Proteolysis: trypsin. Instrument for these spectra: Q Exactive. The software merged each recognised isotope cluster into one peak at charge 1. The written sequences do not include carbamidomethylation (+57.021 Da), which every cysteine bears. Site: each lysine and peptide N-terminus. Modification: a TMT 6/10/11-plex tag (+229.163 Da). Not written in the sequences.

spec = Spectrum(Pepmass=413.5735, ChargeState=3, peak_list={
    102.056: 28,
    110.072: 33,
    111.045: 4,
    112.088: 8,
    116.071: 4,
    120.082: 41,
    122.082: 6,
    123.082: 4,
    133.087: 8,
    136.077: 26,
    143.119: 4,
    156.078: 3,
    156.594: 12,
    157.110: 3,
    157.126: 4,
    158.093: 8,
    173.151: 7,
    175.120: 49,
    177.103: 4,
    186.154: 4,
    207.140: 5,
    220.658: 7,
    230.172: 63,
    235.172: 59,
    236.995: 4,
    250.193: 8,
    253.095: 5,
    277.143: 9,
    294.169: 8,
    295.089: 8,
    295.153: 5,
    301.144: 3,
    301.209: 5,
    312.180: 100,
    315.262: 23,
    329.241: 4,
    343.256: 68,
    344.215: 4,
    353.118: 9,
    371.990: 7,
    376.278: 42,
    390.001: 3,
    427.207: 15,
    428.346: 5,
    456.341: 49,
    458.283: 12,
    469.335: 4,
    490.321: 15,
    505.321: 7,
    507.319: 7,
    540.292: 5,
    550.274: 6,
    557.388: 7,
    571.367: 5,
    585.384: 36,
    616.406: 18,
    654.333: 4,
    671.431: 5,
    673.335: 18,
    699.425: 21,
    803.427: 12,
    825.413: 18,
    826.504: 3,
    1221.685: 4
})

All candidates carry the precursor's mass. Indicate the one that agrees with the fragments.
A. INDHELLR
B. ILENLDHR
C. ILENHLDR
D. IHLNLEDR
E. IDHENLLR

Result: B, ILENLDHR.

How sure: 0.99
Matched peaks: y2 = 312.180; b1 = 343.256; tag ion = 230.172; y1 = 175.120; b2 = 456.341; b3 = 585.384; imm. H = 110.072; imm. E = 102.056; a1 = 315.262; b4 = 699.425; y3 = 427.207; y2 2+ = 156.594; y1-NH3 = 158.093; imm. R-NH3 = 112.088; y2-H2O = 294.169; a3 = 557.388; y2-NH3 = 295.153; int DH = 253.095; a2 = 428.346; y4 = 540.292; a4 = 671.431; y5 = 654.333; y1-H2O = 157.110